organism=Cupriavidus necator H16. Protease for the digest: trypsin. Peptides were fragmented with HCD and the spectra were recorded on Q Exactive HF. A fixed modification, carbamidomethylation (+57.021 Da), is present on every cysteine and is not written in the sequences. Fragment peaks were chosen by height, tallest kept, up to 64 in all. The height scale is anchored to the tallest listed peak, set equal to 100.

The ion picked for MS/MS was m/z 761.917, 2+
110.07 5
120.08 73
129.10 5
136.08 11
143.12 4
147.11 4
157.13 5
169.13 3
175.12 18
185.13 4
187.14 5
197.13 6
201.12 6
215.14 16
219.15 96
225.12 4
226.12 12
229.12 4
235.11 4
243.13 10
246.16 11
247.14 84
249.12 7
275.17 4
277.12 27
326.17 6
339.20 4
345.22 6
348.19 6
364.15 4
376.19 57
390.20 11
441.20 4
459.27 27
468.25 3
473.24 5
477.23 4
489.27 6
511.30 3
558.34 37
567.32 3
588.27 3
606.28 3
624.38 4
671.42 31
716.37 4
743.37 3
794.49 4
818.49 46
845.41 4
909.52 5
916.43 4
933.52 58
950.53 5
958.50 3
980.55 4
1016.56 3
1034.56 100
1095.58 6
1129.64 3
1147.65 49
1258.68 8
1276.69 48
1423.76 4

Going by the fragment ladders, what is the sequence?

The precursor at m/z 761.917, charge 2+, has a neutral mass of 1521.819 Da.

y series, reading in from the C-terminus, initial value water plus a proton (19.018):
y1 175.12: +156.10 = R
y2 246.16: +71.04 = A
y3 345.22: +99.06 = V
y4 459.27: +114.05 = N
y5 558.34: +99.07 = V
y6 671.42: +113.08 = L/I
y7 818.49: +147.07 = F
y8 933.52: +115.03 = D
y9 1034.56: +101.04 = T
y10 1147.65: +113.09 = L/I
y11 1276.69: +129.04 = E
y12 1423.76: +147.07 = F
Subtracting the last y ion from MH+: 99.07 = V

b fragments, read from the N-terminus, starting with one proton (1.007):
b2 247.14: +246.13 = a gap that could be F + V
b3 376.19: +129.05 = E
b4 489.27: +113.08 = L/I

So the match is VFELTDFLVNVAR, and its mass works out to 1521.819 Da. The mass differences alone cannot distinguish L from I.

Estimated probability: 0.99
Fragment matches: 120.08 is F immonium; 175.12 is y1; 187.14 is LT-CO internal; 197.13 is LT-H2O internal; 215.14 is LT internal; 219.15 is a2; 225.12 is EL-H2O internal; 243.13 is EL internal; 246.16 is y2; 247.14 is b2; 249.12 is FE-CO internal; 277.12 is FE internal; 345.22 is y3; 348.19 is a3; 364.15 is TDF internal; 376.19 is b3; 390.20 is FEL internal; 459.27 is y4; 477.23 is LTDF internal; 489.27 is b4; 558.34 is y5; 671.42 is y6; 818.49 is y7; 933.52 is y8; 1016.56 is y9-H2O; 1034.56 is y9; 1129.64 is y10-H2O; 1147.65 is y10; 1258.68 is y11-H2O; 1276.69 is y11; 1423.76 is y12